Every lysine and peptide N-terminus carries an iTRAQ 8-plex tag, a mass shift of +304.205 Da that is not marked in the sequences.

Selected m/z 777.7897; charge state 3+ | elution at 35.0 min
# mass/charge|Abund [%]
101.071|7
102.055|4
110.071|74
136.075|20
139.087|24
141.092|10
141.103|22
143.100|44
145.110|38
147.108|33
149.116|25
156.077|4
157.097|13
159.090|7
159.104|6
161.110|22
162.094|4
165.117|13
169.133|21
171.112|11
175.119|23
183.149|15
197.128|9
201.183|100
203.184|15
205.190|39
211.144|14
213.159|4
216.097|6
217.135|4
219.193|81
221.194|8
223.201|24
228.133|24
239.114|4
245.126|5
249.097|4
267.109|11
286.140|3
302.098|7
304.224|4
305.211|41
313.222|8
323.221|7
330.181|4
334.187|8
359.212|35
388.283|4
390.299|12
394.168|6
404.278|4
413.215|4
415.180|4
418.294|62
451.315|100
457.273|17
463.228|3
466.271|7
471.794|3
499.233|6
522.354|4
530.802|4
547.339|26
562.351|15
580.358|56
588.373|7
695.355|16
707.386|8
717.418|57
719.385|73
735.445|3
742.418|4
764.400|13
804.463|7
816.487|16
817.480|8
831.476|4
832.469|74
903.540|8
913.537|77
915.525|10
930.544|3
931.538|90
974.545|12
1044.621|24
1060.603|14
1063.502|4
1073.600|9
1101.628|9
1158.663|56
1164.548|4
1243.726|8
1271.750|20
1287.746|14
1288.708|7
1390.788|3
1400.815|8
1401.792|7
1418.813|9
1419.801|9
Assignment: IEGDLVLGGLFPVHEK
Chance of being right: 99%
Molecular formula: C94[13C]14H175N25[15N]2O29 | Precursor error: +0.6 ppm | Observed mass: 2330.347 Da
Peaks accounted for:
y1: 451.315
b6: 931.538
y5: 913.537
b5: 832.469
Imm-H: 110.071
b4: 719.385
b1: 418.294
y3: 717.418
b9: 1158.663
y2: 580.358
tag ion: 305.211
y3^2: 359.212
b2: 547.339
LGG internal: 228.133
b7: 1044.621
PV-CO internal: 169.133
b10: 1271.750
y5^2: 457.273
y4: 816.487
y2-H2O: 562.351
y6: 1060.603
a1: 390.299
HE internal: 267.109
LG internal: 171.112
PV internal: 197.128
b11: 1418.813
a6: 903.540
y10: 1400.815
PVH internal: 334.187
EGD internal: 302.098
FP internal: 245.126
Imm-E: 102.055
HE-CO internal: 239.114
EGDL internal: 415.180
y6^2: 530.802
FP-CO internal: 217.135
LV internal: 213.159
HE-H2O internal: 249.097
PVHE internal: 463.228
GDL internal: 286.140

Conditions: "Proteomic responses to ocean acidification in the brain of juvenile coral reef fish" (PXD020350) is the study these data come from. The sample originates from Acanthochromis polyacanthus. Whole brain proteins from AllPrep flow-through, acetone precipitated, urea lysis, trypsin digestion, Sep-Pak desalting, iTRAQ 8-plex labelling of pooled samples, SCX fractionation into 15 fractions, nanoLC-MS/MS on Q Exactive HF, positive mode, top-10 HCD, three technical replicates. The sample: material: whole brain; time: juvenile, 5 weeks old; extract: protein, tryptic peptides, SCX fractionated; mixed channels: control and elevated CO2 (short-term, long-term, inter-generational) for sensitive and tolerant parental phenotypes. Protease: trypsin. Acquired on Q Exactive HF.